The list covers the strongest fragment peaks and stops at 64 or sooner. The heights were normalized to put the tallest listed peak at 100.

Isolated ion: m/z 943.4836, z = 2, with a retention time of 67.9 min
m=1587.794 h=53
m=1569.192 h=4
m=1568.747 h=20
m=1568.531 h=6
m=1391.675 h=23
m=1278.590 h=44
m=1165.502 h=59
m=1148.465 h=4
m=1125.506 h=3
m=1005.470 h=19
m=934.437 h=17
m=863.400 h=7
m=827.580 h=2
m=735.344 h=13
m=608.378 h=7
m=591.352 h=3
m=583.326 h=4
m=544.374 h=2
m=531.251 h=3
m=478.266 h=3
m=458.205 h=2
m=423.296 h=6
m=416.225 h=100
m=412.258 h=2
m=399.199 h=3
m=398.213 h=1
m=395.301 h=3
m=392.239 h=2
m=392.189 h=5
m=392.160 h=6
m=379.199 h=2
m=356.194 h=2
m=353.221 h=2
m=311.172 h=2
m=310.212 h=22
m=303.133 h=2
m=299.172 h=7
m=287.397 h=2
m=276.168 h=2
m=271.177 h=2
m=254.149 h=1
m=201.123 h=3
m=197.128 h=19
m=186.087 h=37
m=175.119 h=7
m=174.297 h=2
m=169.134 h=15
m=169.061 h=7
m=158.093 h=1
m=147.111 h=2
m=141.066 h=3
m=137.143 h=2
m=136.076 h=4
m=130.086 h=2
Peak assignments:
158.093,a2
169.061,b2-NH3
169.134,int PV-CO
175.119,y1
186.087,b2
197.128,int PV
271.177,a3
299.172,b3
310.212,int IPV
379.199,b4-NH3
398.213,y4-H2O
399.199,y4-NH3
416.225,y4
423.296,int IPVL
478.266,b5-NH3
531.251,y5
583.326,int PVLLC[+57.0215]
591.352,b6-NH3
608.378,b6
735.344,y7
863.400,y8
934.437,y9
1005.470,y10
1165.502,y11
1278.590,y12
1391.675,y13
1587.794,y15
Possible sequences: {"ANIPVLLC[+57.0215]AAQGFDPSGR": "99%"}
Mods: carbamidomethylation on C8
Monoisotopic mass: 1884.9516 Da
Precursor error: +0.5 ppm
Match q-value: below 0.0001
Neutral mass: 1884.953 Da
Residues the ladder does not order: A1-N2, P4-V5, G12-F13, P15-G17

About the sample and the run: The biological source of the sample is Schistosoma mansoni. Conditions of this sample: material: esophageal fragment; time: adult, 45 days after mouse infection. Protease: trypsin.